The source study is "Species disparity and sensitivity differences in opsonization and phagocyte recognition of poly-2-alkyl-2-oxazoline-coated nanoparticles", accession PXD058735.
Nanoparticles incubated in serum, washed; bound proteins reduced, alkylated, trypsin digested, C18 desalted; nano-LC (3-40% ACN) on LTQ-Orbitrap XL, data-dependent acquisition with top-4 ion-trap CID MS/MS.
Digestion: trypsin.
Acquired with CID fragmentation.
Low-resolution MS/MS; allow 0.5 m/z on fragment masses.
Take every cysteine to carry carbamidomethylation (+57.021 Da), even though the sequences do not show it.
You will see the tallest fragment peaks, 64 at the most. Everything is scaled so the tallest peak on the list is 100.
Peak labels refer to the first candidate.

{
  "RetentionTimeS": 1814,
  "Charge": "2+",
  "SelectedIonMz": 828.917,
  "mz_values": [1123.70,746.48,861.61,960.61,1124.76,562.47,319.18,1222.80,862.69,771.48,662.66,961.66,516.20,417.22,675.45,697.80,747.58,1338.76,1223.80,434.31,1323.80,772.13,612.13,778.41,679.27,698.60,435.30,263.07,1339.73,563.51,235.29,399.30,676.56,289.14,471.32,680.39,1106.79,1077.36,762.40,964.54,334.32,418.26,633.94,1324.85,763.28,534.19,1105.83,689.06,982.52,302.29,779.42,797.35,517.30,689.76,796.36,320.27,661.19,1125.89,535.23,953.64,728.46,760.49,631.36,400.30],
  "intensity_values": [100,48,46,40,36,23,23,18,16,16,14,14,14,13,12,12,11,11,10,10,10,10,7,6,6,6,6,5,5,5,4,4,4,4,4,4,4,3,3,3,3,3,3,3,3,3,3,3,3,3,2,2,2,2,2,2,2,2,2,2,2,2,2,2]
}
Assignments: {"y10": 1123.70, "y7": 746.48, "y8": 861.61, "y9": 960.61, "y10 isotope": 1124.76, "y5": 562.47, "y3": 319.18, "y11": 1222.80, "y8 isotope": 862.69, "y14^2+": 771.48, "y12^2+": 662.66, "y9 isotope": 961.66, "b5-H2O": 516.20, "b4-H2O or y4-NH3": 417.22, "y6": 675.45, "y13^2+": 697.80, "y7 isotope": 747.58, "b12": 1338.76, "y4": 434.31, "y12": 1323.80, "b7-H2O": 778.41, "b4": 435.30, "b2": 263.07, "b12 isotope": 1339.73, "y5 isotope": 563.51, "a2": 235.29, "y6 isotope": 676.56, "b9-H2O": 964.54, "b3": 334.32, "y12 isotope": 1324.85, "b9": 982.52, "y3-NH3": 302.29, "b7-H2O isotope": 779.42, "b7": 796.36, "y7-H2O": 728.46}
Leading candidate: DFATVYVDAIKDSGR - almost certain
Modified residues: none
Backbone bonds with an ion: 12 of 14
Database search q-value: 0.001